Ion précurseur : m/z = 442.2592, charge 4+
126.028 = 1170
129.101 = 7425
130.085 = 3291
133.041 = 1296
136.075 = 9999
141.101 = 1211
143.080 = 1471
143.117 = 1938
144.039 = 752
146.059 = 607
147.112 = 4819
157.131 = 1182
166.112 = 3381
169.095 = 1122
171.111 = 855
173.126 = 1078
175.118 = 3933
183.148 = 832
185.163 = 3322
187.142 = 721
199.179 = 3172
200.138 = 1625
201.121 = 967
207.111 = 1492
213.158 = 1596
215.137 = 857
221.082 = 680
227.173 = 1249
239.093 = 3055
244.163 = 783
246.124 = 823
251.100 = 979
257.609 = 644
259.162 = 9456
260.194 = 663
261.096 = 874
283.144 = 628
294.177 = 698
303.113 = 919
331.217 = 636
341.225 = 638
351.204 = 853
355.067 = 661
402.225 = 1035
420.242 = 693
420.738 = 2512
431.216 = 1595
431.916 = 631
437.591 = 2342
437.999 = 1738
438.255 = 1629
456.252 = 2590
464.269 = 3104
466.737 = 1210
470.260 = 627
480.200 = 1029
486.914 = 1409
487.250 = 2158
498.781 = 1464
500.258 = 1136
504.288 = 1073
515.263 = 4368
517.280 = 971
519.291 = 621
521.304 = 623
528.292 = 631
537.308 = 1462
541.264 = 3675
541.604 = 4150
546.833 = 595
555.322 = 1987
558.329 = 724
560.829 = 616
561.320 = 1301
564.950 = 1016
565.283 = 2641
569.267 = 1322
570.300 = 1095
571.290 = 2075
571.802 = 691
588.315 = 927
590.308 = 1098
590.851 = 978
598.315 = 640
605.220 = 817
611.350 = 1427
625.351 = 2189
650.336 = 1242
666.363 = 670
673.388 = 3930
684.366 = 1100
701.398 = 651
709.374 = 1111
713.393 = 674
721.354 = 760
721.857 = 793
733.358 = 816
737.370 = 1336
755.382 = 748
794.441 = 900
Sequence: RALDNIRPALEVRSR
Confidence: almost certain
Mods: none
Chemical formula: C74H132N28O22
Precursor error: +0.3 ppm
Matched intensity: 19%
Bond coverage: 9 of 14
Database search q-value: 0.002
Measured neutral mass: 1765.008 Da
Fragment annotation: 175.118 is y1, 259.162 is y4++, 341.225 is b3, 420.242 is b7++, 437.591 is y11+++, 437.999 is precursor-NH3++++, 456.252 is b4, 464.269 is y8++, 504.288 is b9++, 537.308 is y14+++, 560.829 is b10++, 570.300 is b5, 625.351 is b11++, 713.393 is y12++

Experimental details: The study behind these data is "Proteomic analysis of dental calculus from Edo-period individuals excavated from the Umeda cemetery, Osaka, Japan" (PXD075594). Sample conditions: organism: Homo sapiens; material: dental calculus (archaeological). Proteolysis: trypsin. Measured on Q Exactive Plus (HCD).